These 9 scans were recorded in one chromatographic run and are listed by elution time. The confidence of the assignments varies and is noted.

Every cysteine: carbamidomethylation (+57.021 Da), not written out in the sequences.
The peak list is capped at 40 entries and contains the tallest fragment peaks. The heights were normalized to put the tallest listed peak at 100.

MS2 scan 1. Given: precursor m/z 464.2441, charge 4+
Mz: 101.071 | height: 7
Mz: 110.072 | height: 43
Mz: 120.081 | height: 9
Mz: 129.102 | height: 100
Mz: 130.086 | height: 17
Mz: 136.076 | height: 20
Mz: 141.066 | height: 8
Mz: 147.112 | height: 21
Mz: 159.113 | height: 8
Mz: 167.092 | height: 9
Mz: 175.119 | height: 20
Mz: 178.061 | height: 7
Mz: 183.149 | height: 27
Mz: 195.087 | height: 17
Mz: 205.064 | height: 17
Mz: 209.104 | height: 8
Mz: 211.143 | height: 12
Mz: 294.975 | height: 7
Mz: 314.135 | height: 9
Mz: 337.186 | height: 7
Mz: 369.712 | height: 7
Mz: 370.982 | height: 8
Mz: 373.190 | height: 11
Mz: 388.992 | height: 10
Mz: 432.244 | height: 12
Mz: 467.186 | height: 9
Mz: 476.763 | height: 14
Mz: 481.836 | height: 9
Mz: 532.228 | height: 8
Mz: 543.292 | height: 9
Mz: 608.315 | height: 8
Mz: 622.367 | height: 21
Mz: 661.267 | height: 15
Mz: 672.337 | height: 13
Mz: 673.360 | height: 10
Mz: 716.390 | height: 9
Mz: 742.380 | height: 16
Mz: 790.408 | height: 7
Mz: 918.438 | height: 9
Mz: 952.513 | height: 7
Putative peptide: GHHEAEIKPLAQSHATK (confidence 75%); alternatively GHHEAELKPLAQSHATK (confidence 10%)
Ion assignments, taking the likeliest candidate: 129.10 = y1-18, 110.07 = immonium H, 147.11 = y1, 195.09 = b2, 130.09 = y1-17, 742.38 = y7, 661.27 = b6, 476.76 = y9(2+), 167.09 = a2, 467.19 = int HEAE, 314.14 = b3-18, 543.29 = y5, 532.23 = b5, 101.07 = immonium Q, 952.51 = y9

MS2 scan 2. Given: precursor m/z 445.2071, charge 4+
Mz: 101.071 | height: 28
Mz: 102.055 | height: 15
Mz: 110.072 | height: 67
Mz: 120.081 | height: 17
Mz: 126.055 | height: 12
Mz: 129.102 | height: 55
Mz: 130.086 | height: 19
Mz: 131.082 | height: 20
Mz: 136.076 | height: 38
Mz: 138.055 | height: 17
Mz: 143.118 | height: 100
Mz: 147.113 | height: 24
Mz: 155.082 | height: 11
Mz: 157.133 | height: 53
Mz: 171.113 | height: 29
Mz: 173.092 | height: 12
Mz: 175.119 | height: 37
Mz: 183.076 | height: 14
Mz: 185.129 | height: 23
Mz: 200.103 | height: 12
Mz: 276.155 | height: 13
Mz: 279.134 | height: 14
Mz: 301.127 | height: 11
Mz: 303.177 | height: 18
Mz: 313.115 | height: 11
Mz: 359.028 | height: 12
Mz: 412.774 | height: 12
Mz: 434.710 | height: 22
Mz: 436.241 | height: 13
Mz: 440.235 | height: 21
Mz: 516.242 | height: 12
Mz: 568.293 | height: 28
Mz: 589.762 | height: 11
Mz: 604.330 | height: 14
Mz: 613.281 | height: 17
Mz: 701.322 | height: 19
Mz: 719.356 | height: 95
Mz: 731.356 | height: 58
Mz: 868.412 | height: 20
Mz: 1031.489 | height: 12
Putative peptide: LAQSAEM(ox)YHYQHQR (confidence 99%)
Calculated mass: 1776.8002 Da
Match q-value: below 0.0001
Protein's organism: Homo sapiens
Ion assignments: 110.07 = immonium H, 731.36 = y5, 157.13 = a2, 136.08 = immonium Y, 175.12 = y1, 568.29 = y4, 101.07 = immonium Q, 185.13 = b2, 434.71 = y6(2+), 440.24 = y3, 868.41 = y6, 303.18 = y2, 102.06 = immonium E, 516.24 = y7(2+), 200.10 = int AQ, 1031.49 = y7, 589.76 = y8(2+), 301.13 = int YH

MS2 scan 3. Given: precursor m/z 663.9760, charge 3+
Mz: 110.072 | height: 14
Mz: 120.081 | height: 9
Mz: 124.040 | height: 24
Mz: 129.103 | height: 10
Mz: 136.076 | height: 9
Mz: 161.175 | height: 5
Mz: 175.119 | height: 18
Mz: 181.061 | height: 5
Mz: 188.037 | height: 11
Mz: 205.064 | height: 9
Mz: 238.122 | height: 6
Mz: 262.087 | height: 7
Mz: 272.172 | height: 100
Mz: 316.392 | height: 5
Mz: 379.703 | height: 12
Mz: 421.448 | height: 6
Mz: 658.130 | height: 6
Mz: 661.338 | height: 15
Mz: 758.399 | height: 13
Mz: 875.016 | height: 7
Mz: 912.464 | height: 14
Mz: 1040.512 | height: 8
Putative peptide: GM(ox)PNHIHM(ox)GAGPPPQFNR (confidence 90%)
Calculated mass: 1988.9098 Da
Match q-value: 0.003
Protein's organism: Homo sapiens
Ion assignments: 175.12 = y1, 661.34 = y5, 110.07 = immonium H, 912.46 = y8, 758.40 = y6, 379.70 = y6(2+), 120.08 = immonium F, 205.06 = b2, 1040.51 = y10

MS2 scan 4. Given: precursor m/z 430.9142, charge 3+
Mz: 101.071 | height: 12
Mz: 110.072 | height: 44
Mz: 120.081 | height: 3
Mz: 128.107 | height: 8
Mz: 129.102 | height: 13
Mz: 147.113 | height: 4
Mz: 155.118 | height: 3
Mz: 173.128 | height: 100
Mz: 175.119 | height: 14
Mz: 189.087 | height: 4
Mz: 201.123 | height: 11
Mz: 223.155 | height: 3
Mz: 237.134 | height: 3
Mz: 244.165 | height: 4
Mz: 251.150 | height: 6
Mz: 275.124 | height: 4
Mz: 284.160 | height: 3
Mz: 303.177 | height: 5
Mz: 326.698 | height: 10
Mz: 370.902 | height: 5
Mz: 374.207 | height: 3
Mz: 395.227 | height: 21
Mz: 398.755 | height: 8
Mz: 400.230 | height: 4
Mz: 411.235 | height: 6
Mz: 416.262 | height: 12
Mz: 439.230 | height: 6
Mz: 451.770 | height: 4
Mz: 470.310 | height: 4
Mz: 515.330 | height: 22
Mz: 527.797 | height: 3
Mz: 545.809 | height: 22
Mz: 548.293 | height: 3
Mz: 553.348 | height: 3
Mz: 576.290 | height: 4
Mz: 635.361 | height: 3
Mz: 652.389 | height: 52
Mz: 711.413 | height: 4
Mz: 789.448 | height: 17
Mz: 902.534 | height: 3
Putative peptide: TVSTLHHVLQR (confidence 99%)
Calculated mass: 1289.7204 Da
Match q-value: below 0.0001
Protein's organism: Homo sapiens
Ion assignments: 173.13 = a2, 652.39 = y5, 110.07 = immonium H, 515.33 = y4, 545.81 = y9(2+), 395.23 = y6(2+), 789.45 = y6, 175.12 = y1, 101.07 = immonium Q, 416.26 = y3, 201.12 = b2, 326.70 = y5(2+), 439.23 = int STLH, 251.15 = int LH, 303.18 = y2, 189.09 = int ST, 275.12 = int HH, 451.77 = y7(2+), 223.16 = int LH-28, 635.36 = y5-17, 902.53 = y7, 237.13 = int HV

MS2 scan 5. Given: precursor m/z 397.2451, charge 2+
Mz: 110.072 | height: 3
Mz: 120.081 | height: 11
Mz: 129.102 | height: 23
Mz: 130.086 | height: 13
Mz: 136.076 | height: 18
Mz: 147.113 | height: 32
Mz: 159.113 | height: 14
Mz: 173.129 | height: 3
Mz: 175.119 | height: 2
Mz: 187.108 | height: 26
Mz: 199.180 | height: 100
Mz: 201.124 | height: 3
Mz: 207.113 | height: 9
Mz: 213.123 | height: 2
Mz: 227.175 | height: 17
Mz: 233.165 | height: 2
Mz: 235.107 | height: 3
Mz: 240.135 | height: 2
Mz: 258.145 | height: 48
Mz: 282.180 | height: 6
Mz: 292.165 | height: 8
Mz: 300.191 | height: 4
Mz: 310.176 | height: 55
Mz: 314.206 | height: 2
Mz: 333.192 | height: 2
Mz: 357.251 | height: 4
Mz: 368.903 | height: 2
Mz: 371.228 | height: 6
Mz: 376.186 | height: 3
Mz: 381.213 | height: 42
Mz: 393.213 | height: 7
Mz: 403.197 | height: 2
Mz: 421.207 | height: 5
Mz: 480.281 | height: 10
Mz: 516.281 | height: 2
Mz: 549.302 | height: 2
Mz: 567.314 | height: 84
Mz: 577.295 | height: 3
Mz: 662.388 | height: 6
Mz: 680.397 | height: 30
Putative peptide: LLSLYGK (confidence 90%)
Calculated mass: 792.4745 Da
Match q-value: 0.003
Protein's organism: Homo sapiens
Ion assignments: 199.18 = a2, 567.31 = y5, 147.11 = y1, 680.40 = y6, 187.11 = y2-17, 129.10 = y1-18, 136.08 = immonium Y, 227.18 = b2, 130.09 = y1-17, 480.28 = y4, 662.39 = y6-18, 421.21 = int SLYG, 201.12 = int LS, 173.13 = int LS-28, 549.30 = y5-18, 314.21 = b3

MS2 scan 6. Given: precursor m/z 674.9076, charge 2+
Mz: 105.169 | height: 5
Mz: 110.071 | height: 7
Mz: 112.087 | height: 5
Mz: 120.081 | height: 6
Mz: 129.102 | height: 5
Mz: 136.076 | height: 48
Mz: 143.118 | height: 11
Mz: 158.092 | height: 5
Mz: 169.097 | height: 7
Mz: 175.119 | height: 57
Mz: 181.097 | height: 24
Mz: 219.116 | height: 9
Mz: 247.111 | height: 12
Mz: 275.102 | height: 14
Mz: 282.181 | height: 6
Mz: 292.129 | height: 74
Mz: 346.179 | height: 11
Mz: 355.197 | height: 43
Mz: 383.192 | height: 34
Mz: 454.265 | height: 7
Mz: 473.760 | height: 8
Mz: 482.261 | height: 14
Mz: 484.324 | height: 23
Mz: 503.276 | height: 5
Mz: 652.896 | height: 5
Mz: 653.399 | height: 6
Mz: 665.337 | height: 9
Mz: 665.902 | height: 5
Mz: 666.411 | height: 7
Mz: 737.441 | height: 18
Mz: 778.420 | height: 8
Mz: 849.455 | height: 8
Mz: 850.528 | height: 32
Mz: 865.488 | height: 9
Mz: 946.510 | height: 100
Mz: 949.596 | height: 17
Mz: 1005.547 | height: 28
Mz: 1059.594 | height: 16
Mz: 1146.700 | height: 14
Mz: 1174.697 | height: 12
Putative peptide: (pyro)-QTGIVLNRPVLR (confidence 90%)
Calculated mass: 1347.7987 Da
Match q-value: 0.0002
Protein's organism: Homo sapiens
Ion assignments: 175.12 = y1, 355.20 = a4, 383.19 = b4, 850.53 = y7-17, 484.32 = y4, 737.44 = y6-17, 949.60 = y8-17, 482.26 = b5, 1146.70 = a11, 1174.70 = b11, 865.49 = b8, 454.27 = a5, 665.90 = precursor-18(2+), 112.09 = immonium R-17, 158.09 = y1-17

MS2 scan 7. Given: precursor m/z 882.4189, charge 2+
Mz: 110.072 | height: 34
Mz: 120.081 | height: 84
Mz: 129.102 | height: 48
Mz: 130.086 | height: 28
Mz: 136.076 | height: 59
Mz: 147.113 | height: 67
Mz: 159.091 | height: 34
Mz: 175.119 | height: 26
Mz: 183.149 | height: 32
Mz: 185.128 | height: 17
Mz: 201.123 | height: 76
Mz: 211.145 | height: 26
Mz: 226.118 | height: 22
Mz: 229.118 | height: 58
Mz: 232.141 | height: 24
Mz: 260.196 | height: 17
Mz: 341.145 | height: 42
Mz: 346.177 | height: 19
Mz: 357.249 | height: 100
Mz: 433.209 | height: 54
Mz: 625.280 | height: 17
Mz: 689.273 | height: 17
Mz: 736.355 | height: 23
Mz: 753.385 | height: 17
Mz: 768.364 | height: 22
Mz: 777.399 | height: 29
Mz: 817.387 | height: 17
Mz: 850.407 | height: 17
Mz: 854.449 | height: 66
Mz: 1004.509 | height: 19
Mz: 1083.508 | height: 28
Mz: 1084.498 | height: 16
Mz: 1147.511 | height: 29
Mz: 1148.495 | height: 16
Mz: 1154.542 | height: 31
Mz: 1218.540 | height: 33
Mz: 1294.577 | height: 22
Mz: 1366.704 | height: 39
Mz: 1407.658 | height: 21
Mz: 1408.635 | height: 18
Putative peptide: DLFGLASNEHDLSM(ox)AK (confidence 90%)
Calculated mass: 1762.8196 Da
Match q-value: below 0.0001
Protein's organism: Homo sapiens
Ion assignments: 120.08 = immonium F, 201.12 = a2, 147.11 = y1, 229.12 = b2, 433.21 = b4, 129.10 = y1-18, 110.07 = immonium H, 1218.54 = y11, 1154.54 = y11-64, 1147.51 = y10, 1083.51 = y10-64, 130.09 = y1-17, 768.36 = y14(2+), 753.39 = y7-64, 817.39 = y7, 1084.50 = b10

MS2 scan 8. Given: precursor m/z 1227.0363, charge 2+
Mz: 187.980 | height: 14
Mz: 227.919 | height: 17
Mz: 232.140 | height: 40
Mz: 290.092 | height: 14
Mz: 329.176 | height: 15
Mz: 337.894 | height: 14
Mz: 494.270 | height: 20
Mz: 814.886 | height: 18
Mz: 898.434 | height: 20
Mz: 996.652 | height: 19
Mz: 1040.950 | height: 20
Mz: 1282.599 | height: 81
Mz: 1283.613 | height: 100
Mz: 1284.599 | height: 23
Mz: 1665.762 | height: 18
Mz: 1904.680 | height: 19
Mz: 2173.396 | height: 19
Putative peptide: DTASPYEM(ox)M(ox)LPSEAGFAEYVGR (confidence 60%)
Ion assignments: 1283.61 = y12 isotope, 1282.60 = y12, 232.14 = y2, 898.43 = y8, 494.27 = y4

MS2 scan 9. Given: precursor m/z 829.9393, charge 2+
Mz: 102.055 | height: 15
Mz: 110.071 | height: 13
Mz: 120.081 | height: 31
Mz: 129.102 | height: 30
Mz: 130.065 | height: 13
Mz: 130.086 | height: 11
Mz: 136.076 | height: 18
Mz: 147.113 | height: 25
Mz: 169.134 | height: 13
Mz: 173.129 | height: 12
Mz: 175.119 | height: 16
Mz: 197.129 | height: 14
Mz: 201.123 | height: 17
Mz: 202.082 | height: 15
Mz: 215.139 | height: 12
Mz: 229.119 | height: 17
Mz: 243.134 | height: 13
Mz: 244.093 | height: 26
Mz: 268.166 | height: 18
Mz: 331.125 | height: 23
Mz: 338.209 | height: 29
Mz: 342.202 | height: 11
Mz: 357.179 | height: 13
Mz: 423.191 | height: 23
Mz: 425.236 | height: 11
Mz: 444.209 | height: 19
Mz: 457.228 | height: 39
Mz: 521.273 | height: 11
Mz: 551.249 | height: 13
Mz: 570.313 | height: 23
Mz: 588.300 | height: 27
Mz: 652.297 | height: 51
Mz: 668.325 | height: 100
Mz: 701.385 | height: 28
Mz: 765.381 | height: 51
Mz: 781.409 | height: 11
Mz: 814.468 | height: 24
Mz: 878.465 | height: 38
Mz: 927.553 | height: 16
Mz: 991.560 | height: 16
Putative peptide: (pyro)-QLLSNELLLTQM(ox)EK (confidence 99%)
Calculated mass: 1657.8597 Da
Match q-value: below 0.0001
Protein's organism: Homo sapiens
Ion assignments: 668.33 = b6, 652.30 = y5, 765.38 = y6, 878.47 = y7, 129.10 = y1-18, 338.21 = b3, 701.39 = y6-64, 588.30 = y5-64, 244.09 = int NE, 147.11 = y1, 814.47 = y7-64, 331.13 = int SNE, 423.19 = y3, 444.21 = int LSNE, 201.12 = int LS, 927.55 = y8-64, 102.06 = immonium E, 202.08 = int SN, 197.13 = a2, 551.25 = y4, 357.18 = int NEL, 243.13 = int EL, 215.14 = int LT, 173.13 = int LS-28, 425.24 = b4, 781.41 = b7, 521.27 = b5-18, 130.09 = y1-17

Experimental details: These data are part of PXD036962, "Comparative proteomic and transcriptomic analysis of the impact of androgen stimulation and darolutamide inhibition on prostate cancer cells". Source organism: Homo sapiens. The sample: strain: VCaP; material: prostate cancer cell line. enzyme=trypsin. Mass spectrometer Q Exactive Plus, fragmentation HCD.